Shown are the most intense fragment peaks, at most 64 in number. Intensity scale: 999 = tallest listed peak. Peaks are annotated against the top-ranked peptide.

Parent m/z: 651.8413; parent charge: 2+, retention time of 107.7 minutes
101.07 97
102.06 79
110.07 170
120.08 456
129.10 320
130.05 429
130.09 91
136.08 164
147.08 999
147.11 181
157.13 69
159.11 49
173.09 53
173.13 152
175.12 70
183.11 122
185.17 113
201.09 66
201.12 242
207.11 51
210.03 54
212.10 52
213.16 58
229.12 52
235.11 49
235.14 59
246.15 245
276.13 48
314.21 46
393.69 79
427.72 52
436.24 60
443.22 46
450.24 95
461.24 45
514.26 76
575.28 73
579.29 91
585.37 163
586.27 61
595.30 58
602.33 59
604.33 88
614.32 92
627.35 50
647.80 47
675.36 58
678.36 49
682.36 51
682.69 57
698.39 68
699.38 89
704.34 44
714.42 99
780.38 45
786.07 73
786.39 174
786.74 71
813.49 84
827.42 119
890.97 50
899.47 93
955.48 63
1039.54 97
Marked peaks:
ion	m/z
y1+	147.08
y2+	246.15
b2+	201.12
b3+	314.21
b4+	461.24
b5+	575.28
b7+	786.39
b8+	899.47
y1-NH3+	130.05
y2-NH3+	229.12
y6-NH3+	614.32
b2-H2O+	183.11
b10-H2O+	1039.54
a2+	173.13
internal VL-CO	185.17
internal NP	212.10
internal VL	213.16
Imm-Q	101.07
Possible sequences:
1. TVLM(ox)NPNIASVQ | confident
Calculated mass: 1301.6649 Da
Explained intensity: 44%
Bonds covered: 8 of 11
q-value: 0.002
Source protein: Carbamoyl-phosphate synthase [ammonia], mitochondrial (Cps1, Q8C196)
Species: Mus musculus
Termini: one end was not made by the enzyme
Stretches of unproven order: T1-V2, P6-N7, A9-S10

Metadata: The biological material was derived from Mus musculus. Sample details: material: primary hepatocytes; genotype: liver-specific Cluh knockout. Digest: trypsin. Acquisition details: instrument Q Exactive, fragmentation HCD.